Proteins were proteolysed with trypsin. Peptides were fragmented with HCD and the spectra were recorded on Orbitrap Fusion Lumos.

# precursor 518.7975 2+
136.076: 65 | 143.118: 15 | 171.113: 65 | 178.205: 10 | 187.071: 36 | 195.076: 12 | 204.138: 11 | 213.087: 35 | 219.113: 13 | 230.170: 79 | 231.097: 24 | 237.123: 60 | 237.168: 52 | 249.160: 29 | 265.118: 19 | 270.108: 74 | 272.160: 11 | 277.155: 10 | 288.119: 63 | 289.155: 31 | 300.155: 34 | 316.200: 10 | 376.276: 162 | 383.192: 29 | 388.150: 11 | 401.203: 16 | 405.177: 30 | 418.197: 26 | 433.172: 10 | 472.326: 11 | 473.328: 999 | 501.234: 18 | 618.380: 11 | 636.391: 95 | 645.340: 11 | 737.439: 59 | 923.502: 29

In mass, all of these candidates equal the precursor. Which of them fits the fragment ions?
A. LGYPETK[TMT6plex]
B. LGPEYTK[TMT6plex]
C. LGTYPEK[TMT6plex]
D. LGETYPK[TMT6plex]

LGETYPK[TMT6plex] (D).

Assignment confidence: 0.99
Ions assigned:
136.076 → Y immonium
143.118 → a_2
171.113 → b_2
187.071 → internal-GE
213.087 → internal-ET-H2O
230.170 → tag ion
231.097 → internal-ET
237.123 → internal-TY-CO
265.118 → internal-TY
270.108 → internal-GET-H2O
272.160 → a_3
288.119 → internal-GET
300.155 → b_3
376.276 → y_1
383.192 → b_4-H2O
401.203 → b_4
473.328 → y_2
618.380 → y_3-H2O
636.391 → y_3
737.439 → y_4
923.502 → y_6